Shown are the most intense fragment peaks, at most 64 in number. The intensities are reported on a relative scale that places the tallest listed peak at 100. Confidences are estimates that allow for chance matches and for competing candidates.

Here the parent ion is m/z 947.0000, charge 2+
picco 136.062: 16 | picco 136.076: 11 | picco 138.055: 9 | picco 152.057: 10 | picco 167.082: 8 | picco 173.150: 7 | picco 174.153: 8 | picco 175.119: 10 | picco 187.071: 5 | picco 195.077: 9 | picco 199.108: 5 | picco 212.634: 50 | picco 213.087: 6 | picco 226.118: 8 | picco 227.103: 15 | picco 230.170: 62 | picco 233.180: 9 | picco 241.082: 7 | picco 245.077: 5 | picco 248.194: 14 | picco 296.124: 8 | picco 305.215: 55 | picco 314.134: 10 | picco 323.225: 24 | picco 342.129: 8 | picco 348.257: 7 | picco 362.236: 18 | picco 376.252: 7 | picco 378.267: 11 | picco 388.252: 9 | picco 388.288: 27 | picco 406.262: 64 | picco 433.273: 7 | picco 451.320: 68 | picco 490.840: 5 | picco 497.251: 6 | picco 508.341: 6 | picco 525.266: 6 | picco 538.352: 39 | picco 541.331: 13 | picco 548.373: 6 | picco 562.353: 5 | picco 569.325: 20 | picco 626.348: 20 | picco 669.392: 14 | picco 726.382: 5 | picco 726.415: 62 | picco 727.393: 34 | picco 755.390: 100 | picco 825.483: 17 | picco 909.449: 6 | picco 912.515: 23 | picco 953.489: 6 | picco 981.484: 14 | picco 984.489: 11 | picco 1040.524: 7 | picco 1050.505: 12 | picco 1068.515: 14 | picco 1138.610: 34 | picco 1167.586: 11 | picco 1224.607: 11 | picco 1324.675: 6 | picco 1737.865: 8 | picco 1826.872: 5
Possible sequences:
- [+304.2071]-TYGEPESVGMSK[+304.2071]: 99%
Calculated monoisotopic mass: 1891.9847 Da
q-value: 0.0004
Precursor neutral mass: 1891.985 Da
Annotated peaks:
picco 136.062: 16 ? | picco 136.076: 11 imm(Y) | picco 138.055: 9 ? | picco 152.057: 10 ? | picco 167.082: 8 ? | picco 173.150: 7 ? | picco 174.153: 8 ? | picco 175.119: 10 ? | picco 187.071: 5 int GE | picco 195.077: 9 ? | picco 199.108: 5 int EP-CO | picco 212.634: 50 ? | picco 213.087: 6 ? | picco 226.118: 8 ? | picco 227.103: 15 int EP | picco 230.170: 62 ? | picco 233.180: 9 ? | picco 241.082: 7 ? | picco 245.077: 5 ? | picco 248.194: 14 ? | picco 296.124: 8 int PES-H2O | picco 305.215: 55 tag ion | picco 314.134: 10 int PES | picco 323.225: 24 ? | picco 342.129: 8 ? | picco 348.257: 7 ? | picco 362.236: 18 ? | picco 376.252: 7 ? | picco 378.267: 11 a1 | picco 388.252: 9 ? | picco 388.288: 27 ? | picco 406.262: 64 b1 | picco 433.273: 7 ? | picco 451.320: 68 y1 | picco 490.840: 5 ? | picco 497.251: 6 ? | picco 508.341: 6 ? | picco 525.266: 6 ? | picco 538.352: 39 y2 | picco 541.331: 13 a2 | picco 548.373: 6 ? | picco 562.353: 5 ? | picco 569.325: 20 b2 | picco 626.348: 20 b3 | picco 669.392: 14 y3 | picco 726.382: 5 ? | picco 726.415: 62 y4 | picco 727.393: 34 a4 | picco 755.390: 100 b4 | picco 825.483: 17 y5 | picco 909.449: 6 ? | picco 912.515: 23 y6 | picco 953.489: 6 a6 | picco 981.484: 14 b6 | picco 984.489: 11 ? | picco 1040.524: 7 a7 | picco 1050.505: 12 b7-H2O | picco 1068.515: 14 b7 | picco 1138.610: 34 y8 | picco 1167.586: 11 b8 | picco 1224.607: 11 b9 | picco 1324.675: 6 y10 | picco 1737.865: 8 ? | picco 1826.872: 5 ?

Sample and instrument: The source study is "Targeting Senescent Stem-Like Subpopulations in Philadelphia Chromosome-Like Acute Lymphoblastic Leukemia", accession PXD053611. The origin of the sample is Mus musculus. Cells were lysed, digested, desalted and labelled with TMT16, then pooled. The pool was separated by high-pH HPLC into 40 fractions concatenated to 20. Phosphopeptides were enriched with TiO2 and analysed on a Q Exactive HF. Sample conditions: run type: fraction series; material: leukemia cells from xenograft; health: CRLF2-rearranged Ph-like B-cell acute lymphoblastic leukemia; treatment: ruxolitinib in vivo; extract: TiO2 phosphopeptide enrichment; mixed channels: ruxolitinib 0, 3, 7, 28, 56 days in two xenograft models; fraction: 13. Cleavage enzyme: trypsin. MS/MS on Q Exactive HF, fragmentation by HCD.